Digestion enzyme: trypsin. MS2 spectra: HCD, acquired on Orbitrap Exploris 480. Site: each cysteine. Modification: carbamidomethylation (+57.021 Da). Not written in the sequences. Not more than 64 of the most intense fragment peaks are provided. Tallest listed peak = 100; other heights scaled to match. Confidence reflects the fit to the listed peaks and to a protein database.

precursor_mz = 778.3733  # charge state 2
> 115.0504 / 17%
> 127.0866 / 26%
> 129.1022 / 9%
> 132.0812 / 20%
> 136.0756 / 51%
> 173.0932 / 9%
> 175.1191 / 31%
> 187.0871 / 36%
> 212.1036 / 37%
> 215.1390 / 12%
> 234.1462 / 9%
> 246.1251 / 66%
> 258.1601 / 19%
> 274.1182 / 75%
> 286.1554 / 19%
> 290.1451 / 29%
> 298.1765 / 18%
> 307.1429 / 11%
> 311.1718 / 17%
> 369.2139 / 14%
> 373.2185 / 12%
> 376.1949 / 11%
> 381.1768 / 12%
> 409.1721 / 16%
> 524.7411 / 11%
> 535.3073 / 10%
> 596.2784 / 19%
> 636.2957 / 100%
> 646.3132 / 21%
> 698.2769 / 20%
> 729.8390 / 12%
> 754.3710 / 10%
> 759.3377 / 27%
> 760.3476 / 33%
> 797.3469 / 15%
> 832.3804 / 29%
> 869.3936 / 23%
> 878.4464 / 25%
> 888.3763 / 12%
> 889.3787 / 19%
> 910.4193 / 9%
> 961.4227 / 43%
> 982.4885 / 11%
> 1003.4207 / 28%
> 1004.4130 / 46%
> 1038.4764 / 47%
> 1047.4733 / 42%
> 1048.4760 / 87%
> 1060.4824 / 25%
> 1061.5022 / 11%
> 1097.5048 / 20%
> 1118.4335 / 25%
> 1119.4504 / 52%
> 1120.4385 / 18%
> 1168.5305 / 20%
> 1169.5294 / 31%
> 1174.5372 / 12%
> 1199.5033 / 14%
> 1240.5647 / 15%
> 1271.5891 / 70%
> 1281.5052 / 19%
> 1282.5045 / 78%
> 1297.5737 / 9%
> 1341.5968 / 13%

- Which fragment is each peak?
  129.1022 = y1-H2O, 215.1390 = b2, 234.1462 = y2, 298.1765 = b3-H2O, 369.2139 = b4-H2O, 535.3073 = y5, 878.4464 = y8, 1003.4207 = b9-H2O, 1004.4130 = b9-NH3, 1038.4764 = y9, 1169.5294 = y10, 1240.5647 = y11, 1341.5968 = y12

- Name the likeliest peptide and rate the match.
  1. LTTAMCN(deam)EVTSLSK [0.95]